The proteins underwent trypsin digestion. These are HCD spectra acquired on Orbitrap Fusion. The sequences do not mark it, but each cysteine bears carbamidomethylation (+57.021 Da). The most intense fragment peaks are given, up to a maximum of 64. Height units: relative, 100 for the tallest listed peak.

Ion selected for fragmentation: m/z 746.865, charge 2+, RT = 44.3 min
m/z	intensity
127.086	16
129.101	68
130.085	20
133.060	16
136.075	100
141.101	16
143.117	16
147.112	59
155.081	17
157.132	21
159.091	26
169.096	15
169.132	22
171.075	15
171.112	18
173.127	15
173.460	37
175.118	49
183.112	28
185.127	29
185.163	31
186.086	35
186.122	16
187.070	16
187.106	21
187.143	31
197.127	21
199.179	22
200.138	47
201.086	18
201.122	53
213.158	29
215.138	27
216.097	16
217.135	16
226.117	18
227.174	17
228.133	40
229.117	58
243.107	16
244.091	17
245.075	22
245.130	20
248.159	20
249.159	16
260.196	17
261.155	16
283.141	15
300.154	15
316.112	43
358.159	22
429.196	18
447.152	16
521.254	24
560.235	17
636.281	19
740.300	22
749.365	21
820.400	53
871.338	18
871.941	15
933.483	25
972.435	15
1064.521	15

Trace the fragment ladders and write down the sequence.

The precursor has m/z 746.865 and charge 2+, which gives a neutral mass of 1491.715 Da.

y series, C-terminal residue first, counted from water plus a proton (19.018):
y1 147.112: +128.094 = K
y2 248.159: +101.047 = T
y? 521.254: +273.095 = a gap that could be C(+57.02) + L/I, or S + W
y? 636.281: +115.027 = D
y? 749.365: +113.084 = L/I
y? 820.400: +71.035 = A
y? 933.483: +113.083 = L/I
y? 1064.521: +131.038 = M
The last y ion falls 428.20 short of MH+, which corresponds to a gap of unknown composition

The b-ion series, read from the N-terminus, with a start of 1.007 (one proton):
b2 229.117: +228.110 = a gap that could be D + L/I, or E + V, or M + P
b3 358.159: +129.042 = E
b4 429.196: +71.037 = A
b5 560.235: +131.039 = M

That gives <228.110>EAMLALD<273.095>TK; these steps do not settle the rest. Any L could be I.

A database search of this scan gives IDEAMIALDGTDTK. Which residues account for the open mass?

ID weighs 228.111, for the gap of 228.110.
GTD weighs 273.096, for the gap of 273.095.
Total: 1491.713 Da calculated, 1491.715 Da from the precursor.

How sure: 99%
Fragment matches:
129.101  y1-H2O
130.085  y1-NH3
147.112  y1
201.122  a2
229.117  b2
248.159  y2
300.154  internal ALD
316.112  internal DEA
358.159  b3
429.196  b4
447.152  internal DEAM
521.254  y5
560.235  b5
636.281  y6
749.365  y7
820.400  y8
933.483  y9
1064.521  y10